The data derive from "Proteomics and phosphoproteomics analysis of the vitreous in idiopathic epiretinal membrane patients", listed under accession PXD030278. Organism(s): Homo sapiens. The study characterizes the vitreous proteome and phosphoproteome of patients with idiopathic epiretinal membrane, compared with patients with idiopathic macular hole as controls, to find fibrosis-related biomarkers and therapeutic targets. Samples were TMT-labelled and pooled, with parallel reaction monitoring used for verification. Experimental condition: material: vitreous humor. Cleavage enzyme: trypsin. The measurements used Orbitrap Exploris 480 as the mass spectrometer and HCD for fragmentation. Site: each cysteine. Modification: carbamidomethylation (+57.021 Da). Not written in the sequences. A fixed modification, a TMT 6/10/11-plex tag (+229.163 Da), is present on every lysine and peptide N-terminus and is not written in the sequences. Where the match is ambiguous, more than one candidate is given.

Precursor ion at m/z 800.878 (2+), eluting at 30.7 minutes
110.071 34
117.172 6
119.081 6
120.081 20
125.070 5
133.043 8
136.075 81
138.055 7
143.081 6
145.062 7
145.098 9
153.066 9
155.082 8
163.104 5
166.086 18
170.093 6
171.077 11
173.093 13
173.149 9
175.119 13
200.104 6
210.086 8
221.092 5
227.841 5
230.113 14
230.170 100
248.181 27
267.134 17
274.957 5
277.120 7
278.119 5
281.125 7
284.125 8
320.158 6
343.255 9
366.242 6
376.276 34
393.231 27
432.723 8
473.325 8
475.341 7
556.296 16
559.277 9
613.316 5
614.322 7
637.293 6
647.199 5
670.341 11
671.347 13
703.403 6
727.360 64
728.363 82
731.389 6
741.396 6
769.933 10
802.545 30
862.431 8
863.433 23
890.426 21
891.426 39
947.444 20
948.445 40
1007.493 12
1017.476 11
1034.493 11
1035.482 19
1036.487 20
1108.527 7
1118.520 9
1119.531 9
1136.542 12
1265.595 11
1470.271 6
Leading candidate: YYGGGYGSTQATF (0.99)
Modified residues: only the fixed ones | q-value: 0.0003 | Order taken from the database: S8-A11
Assigned peaks:
m/z 230.170: cleaved tag
m/z 136.075: imm. Y
m/z 727.360: b5
m/z 393.231: b1
m/z 890.426: b6
m/z 947.444: b7
m/z 120.081: imm. F
m/z 166.086: y1
m/z 267.134: y2
m/z 556.296: b2
m/z 670.341: b4
m/z 862.431: a6
m/z 320.158: y3-H2O
m/z 613.316: b3